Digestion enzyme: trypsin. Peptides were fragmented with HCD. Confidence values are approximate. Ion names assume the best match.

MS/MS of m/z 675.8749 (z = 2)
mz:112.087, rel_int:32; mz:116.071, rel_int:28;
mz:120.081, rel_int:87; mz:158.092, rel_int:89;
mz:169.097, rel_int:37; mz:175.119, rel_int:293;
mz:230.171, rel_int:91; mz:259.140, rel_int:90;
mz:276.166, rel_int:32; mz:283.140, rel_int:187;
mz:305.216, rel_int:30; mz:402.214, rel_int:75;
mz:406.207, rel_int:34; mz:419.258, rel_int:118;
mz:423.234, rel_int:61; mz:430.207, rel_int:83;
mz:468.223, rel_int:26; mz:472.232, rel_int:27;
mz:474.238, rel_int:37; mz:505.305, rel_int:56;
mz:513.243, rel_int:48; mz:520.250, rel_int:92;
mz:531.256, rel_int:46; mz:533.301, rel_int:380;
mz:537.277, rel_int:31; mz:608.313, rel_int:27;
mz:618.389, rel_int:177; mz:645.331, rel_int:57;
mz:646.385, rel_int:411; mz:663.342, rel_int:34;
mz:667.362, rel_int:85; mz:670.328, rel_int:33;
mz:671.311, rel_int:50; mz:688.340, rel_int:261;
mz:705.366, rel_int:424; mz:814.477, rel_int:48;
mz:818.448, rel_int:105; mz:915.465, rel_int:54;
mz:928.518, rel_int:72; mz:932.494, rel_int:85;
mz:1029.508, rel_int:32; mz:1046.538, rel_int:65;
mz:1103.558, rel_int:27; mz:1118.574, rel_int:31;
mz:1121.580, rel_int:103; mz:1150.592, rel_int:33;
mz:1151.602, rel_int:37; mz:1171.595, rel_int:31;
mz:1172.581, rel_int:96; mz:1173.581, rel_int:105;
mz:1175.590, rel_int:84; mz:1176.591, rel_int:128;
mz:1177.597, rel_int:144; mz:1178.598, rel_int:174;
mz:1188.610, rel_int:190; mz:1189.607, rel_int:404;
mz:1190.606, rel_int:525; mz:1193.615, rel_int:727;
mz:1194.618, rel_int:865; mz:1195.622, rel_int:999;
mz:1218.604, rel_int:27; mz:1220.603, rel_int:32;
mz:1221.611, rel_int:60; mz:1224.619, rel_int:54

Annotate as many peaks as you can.
112.087 [immonium R-NH3] | 120.081 [immonium F] | 158.092 [y(1)-NH3] | 175.119 [y(1)] | 259.140 [y(2)-NH3] | 276.166 [y(2)] | 283.140 [PAN internal] | 305.216 [cleaved tag] | 406.207 [y(3)-NH3] | 419.258 [b(1)] | 423.234 [y(3)] | 430.207 [PANF internal] | 505.305 [a(2)] | 520.250 [y(4)-NH3] | 531.256 [PANFT internal] | 533.301 [b(2)] | 537.277 [y(4)] | 608.313 [y(5)] | 618.389 [a(3)] | 646.385 [b(3)] | 667.362 [prec-NH3^2+] | 688.340 [y(6)-NH3] | 705.366 [y(6)] | 814.477 [b(5)] | 818.448 [y(7)] | 915.465 [y(8)-NH3] | 928.518 [b(6)] | 932.494 [y(8)]

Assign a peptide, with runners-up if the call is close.
* [TMTpro]-NNIPANFTR	0.99

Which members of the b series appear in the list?
b1, b2, b3, b5 and b6.

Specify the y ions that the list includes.
y1, y2, y3, y4, y5, y6, y7 and y8.